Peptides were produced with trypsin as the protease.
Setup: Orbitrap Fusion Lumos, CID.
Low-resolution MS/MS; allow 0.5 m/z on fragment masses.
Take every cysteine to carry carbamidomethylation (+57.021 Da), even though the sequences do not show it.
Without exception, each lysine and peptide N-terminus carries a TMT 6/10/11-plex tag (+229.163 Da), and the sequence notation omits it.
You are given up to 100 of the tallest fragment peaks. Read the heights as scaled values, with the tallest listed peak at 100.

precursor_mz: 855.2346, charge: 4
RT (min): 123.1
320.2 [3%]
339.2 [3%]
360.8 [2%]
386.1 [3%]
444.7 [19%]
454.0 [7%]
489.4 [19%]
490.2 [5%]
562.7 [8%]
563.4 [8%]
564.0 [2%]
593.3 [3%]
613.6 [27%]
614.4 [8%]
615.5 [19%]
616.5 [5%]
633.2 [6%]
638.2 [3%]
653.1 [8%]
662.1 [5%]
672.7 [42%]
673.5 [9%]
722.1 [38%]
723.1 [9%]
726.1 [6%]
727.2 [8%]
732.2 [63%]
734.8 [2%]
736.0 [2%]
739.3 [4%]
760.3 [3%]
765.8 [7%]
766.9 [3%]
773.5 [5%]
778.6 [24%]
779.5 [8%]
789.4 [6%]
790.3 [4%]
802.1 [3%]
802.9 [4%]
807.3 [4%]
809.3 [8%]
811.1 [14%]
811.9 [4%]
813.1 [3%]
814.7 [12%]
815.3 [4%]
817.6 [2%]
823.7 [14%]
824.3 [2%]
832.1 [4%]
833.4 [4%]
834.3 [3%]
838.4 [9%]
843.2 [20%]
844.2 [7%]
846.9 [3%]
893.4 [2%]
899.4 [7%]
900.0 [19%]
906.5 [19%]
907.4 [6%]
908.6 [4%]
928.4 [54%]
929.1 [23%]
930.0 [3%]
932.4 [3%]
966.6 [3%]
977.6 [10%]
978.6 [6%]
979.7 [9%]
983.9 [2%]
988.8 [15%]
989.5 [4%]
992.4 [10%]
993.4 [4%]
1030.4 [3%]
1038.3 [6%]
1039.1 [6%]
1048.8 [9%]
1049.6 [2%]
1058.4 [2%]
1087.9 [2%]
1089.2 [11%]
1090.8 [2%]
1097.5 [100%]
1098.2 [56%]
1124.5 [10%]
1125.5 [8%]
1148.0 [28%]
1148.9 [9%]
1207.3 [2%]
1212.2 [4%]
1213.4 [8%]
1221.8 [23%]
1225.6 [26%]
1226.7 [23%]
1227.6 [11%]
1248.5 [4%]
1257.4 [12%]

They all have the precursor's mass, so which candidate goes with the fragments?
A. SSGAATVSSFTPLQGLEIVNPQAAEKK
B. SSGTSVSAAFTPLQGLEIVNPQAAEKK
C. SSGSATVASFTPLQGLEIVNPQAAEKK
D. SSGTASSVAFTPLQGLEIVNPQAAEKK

Candidate D: SSGTASSVAFTPLQGLEIVNPQAAEKK.

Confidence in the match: near certain, 99%
Peak annotations: y16^2 1097.5; y16^3 732.2; y13^2 928.4; y8^2 672.7; y9^2 722.1; y17^2 1148.0; b11 1225.6; y10^2 778.6; b11 isotope 1226.7; y11^2 843.2; y7^2 or b5-H2O 615.5; b9^2 489.4; b8 906.5; b18^2 988.8; b15^2 811.1; y18^3 814.7; b9 977.6; b10 1124.5; y14^2 992.4; y19^3 838.4; y15^2 1048.8; b18-H2O^2 979.7; b10 isotope 1125.5; b5 633.2; b7-H2O 789.4; b8 isotope 907.4; b9 isotope 978.6; b7 807.3